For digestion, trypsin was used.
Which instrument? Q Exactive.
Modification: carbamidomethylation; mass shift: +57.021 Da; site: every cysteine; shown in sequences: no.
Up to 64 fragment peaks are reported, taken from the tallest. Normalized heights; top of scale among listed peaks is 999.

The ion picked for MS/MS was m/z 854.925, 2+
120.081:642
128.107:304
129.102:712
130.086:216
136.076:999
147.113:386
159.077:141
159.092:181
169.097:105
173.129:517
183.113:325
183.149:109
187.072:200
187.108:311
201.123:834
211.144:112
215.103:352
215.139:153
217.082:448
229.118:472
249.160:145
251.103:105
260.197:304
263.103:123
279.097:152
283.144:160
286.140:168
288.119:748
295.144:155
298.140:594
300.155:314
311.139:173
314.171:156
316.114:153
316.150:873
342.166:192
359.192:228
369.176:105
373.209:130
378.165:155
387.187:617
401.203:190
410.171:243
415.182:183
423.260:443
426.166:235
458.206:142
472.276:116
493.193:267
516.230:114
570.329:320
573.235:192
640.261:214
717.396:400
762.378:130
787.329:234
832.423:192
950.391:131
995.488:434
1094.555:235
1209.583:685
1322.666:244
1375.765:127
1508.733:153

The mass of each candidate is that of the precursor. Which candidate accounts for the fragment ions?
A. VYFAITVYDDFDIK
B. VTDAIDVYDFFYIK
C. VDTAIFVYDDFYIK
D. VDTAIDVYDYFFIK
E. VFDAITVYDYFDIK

B. Tally of matched b and y ions: 3 for A, 14 for B, 9 for C, 11 for D and 2 for E.

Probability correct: 99%
Assigned peaks: 147.113 = y1+ | 260.197 = y2+ | 423.260 = y3+ | 570.329 = y4+ | 717.396 = y5+ | 832.423 = y6+ | 995.488 = y7+ | 1094.555 = y8+ | 1209.583 = y9+ | 1322.666 = y10+ | 1508.733 = y12+ | 201.123 = b2+ | 316.150 = b3+ | 387.187 = b4+ | 129.102 = y1-H2O+ | 130.086 = y1-NH3+ | 183.113 = b2-H2O+ | 298.140 = b3-H2O+ | 369.176 = b4-H2O+ | 173.129 = a2+ | 359.192 = a4+ | 159.077 = internal DA-CO | 187.072 = internal DA | 187.108 = internal DV-CO | 215.103 = internal DV | 217.082 = internal TD | 229.118 = internal ID | 251.103 = internal YD-CO | 263.103 = internal DF | 279.097 = internal YD | 283.144 = internal FY-CO | 288.119 = internal TDA | 295.144 = internal FF | 300.155 = internal DAI | 311.139 = internal FY | 378.165 = internal DVY | 401.203 = internal TDAI | 410.171 = internal DFF | 415.182 = internal DAID | 426.166 = internal YDF | 458.206 = internal FFY | 493.193 = internal DVYD | 573.235 = internal YDFF | 120.081 = imm. F | 136.076 = imm. Y